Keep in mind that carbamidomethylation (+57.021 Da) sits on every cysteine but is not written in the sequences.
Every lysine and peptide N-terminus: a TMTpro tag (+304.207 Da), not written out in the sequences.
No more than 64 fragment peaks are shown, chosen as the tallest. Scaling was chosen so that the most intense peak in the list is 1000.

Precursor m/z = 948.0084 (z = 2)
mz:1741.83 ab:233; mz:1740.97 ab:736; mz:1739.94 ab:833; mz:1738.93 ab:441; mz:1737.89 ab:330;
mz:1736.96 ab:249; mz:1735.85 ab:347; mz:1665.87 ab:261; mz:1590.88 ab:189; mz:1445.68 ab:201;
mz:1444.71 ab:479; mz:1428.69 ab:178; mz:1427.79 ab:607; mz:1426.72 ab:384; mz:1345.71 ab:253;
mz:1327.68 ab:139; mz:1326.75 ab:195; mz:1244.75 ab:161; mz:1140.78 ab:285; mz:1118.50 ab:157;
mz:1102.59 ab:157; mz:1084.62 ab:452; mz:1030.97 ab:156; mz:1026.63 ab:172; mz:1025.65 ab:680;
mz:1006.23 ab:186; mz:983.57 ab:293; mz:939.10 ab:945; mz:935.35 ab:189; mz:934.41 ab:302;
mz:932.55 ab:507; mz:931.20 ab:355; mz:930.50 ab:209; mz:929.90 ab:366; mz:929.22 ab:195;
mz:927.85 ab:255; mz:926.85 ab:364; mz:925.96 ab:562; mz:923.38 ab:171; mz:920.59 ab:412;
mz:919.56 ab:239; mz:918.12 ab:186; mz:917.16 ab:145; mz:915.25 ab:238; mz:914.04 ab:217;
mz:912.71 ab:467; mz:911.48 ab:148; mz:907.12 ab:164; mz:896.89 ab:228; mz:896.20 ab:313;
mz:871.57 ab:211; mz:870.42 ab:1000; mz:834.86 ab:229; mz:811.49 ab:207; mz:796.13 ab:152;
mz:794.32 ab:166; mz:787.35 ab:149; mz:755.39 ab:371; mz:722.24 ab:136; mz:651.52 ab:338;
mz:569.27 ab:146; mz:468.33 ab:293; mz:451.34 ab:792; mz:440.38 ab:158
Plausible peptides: {"YTGEDLTCTVK": "confident, 99%"}
Modifications: only the fixed ones
Elemental formula: C70[13C]14H137N15[15N]4O27S
Error: +1.0 ppm
Backbone bonds with an ion: 9 of 10
From protein: Fibronectin type III domain-containing protein 3B (FNDC3B, Q53EP0)
Location: 526-536
Species: Homo sapiens
Measured neutral mass: 1894.002 Da
Residues whose order the peaks leave open: G3-E4
Marked peaks: 451.34 (y1 +K); 651.52 (y3 +TV); 811.49 (y4 +C); 912.71 (y5 +T); 1025.65 (y6 +L); 1140.78 (y7 +D); 1326.75 (y9 +GE); 1427.79 (y10 +T); 468.33 (b1 +Y); 569.27 (b2 +T); 755.39 (b4 +GE); 870.42 (b5 +D); 983.57 (b6 +L); 1084.62 (b7 +T); 1244.75 (b8 +C); 1345.71 (b9 +T); 1444.71 (b10 +V); 1426.72 (b10-H2O); 440.38 (a1); 939.10 (parent-H2O^2+); 871.57 (b5 isotope); 1026.63 (y6 isotope); 1428.69 (y10 isotope); 1445.68 (b10 isotope)

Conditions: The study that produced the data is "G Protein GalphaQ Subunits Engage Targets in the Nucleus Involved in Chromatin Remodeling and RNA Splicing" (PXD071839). Sample species: Homo sapiens. Experimental condition: strain: HEK293A; material: cells; extract: streptavidin pulldown of biotinylated proteins; multiplexed conditions: Galphaq(Q209L)-TurboID, Galphaq(wild type)-TurboID, TurboID-CaaX control. Enzyme used for proteolysis: trypsin. How were the spectra acquired? On Orbitrap Fusion, using CID. Expect fragment mass errors of up to 0.5 m/z.